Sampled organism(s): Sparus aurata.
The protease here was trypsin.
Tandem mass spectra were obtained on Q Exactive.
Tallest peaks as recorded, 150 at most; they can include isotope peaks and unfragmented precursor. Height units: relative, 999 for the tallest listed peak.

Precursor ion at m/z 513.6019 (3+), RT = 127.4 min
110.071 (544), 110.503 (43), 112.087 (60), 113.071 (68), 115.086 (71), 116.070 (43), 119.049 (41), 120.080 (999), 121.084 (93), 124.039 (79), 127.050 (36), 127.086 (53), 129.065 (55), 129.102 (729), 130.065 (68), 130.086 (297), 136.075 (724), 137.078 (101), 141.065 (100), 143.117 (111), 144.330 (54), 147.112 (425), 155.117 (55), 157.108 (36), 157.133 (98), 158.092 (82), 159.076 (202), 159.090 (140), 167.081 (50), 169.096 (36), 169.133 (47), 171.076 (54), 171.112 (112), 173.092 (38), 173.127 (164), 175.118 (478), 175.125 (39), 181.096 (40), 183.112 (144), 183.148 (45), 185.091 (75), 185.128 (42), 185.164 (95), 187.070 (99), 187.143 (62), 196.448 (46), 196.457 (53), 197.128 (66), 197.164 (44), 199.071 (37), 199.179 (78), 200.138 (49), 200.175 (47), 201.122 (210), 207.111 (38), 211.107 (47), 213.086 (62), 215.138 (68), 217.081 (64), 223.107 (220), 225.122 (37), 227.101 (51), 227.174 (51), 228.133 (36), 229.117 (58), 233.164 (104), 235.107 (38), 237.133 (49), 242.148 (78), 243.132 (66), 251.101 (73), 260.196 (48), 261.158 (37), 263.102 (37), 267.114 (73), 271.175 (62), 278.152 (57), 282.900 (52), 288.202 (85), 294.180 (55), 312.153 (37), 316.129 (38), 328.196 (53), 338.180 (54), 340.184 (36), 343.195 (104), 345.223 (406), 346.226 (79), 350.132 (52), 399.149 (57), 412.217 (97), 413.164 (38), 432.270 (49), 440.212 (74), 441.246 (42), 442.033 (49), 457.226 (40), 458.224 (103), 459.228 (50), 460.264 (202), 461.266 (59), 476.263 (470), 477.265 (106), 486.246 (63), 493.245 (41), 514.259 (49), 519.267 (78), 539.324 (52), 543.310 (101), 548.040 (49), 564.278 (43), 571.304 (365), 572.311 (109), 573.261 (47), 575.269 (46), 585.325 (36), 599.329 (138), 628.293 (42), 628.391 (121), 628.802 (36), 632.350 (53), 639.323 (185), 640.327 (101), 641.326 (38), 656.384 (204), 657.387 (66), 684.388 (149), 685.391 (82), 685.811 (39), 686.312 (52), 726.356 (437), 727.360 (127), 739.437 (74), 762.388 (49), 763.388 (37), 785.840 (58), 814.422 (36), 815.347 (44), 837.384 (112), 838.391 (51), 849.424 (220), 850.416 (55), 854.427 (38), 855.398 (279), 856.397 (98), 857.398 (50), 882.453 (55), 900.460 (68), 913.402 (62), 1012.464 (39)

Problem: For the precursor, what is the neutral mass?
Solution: From (m/z − 1.00728) × 3 we get 1537.784 Da.

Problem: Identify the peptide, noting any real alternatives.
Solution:
- KVDDLLESYMGIR (prob. 0.99)

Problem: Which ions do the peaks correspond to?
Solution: 112.087 = imm(R-NH3), 136.075 = imm(Y), 137.078 = imm(Y) isotope, 157.108 = y1-H2O, 158.092 = y1-NH3, 175.118 = y1, 200.175 = a2, 271.175 = y2-NH3, 288.202 = y2, 328.196 = y3-NH3, 343.195 = b3, 345.223 = y3, 346.226 = y3 isotope, 440.212 = b4-H2O, 457.226 = int. DDLL, 458.224 = b4, 459.228 = b4 isotope, 476.263 = y4, 477.265 = y4 isotope, 543.310 = a5, 571.304 = b5, 572.311 = b5 isotope, 639.323 = y5, 640.327 = y5 isotope, 641.326 = y5 2nd isotope, 684.388 = b6, 685.391 = b6 isotope, 726.356 = y6, 727.360 = y6 isotope, 837.384 = y7-H2O, 838.391 = y7-H2O isotope, 855.398 = y7, 856.397 = y7 isotope, 857.398 = y7 2nd isotope, 882.453 = b8-H2O, 900.460 = b8

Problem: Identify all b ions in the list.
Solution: b3, b4, b5, b6 and b8.

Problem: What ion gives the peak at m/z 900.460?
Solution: m/z 900.460 is b8: the first 8 residues (KVDDLLES), charge 1+.